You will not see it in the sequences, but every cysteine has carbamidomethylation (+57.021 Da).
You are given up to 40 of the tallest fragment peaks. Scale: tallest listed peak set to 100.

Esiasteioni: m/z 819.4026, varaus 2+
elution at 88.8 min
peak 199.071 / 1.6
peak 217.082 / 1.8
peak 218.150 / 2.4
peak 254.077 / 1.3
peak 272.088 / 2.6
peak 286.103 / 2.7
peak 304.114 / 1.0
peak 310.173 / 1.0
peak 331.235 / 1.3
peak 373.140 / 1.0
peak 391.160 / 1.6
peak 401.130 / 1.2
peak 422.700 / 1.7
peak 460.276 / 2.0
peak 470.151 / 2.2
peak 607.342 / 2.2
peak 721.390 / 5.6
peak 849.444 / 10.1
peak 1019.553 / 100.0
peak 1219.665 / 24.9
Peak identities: y9 1019.553; y11 1219.665; y7 849.444; y6 721.390; int(SSE-H2O) 286.103; b3-H2O 272.088; y2 218.150; y5 607.342; y4 460.276; int(SE) 217.082; int(SE-H2O) 199.071; int(NFE) 391.160; y3 331.235; b4-H2O 401.130; int(SSE) 304.114
Ranking:
#1 DSSESIGLQNFEIAK: 99%
Formula: C70H112N18O27; Monoisotopic mass: 1636.7944 Da; Precursor error: -2.3 ppm; Matched intensity: 96%; Cleavages seen: 8 of 14; Source protein: Collagen alpha-1(VI) chain (COL6A1, P12109); Measured neutral mass: 1636.791 Da; Specificity: one end was not made by the enzyme; Order not shown by the fragments: D1-E4, S5-I6, G7-L8, A14-K15

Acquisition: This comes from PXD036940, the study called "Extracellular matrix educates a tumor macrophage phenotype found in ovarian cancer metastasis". The sample material stems from Homo sapiens. Sample conditions: clinical group: ovarian cancer metastasis; extract: ECM enrichment, urea solubilization, trypsin digest. Digestion protease: trypsin. Instrument | Q Exactive.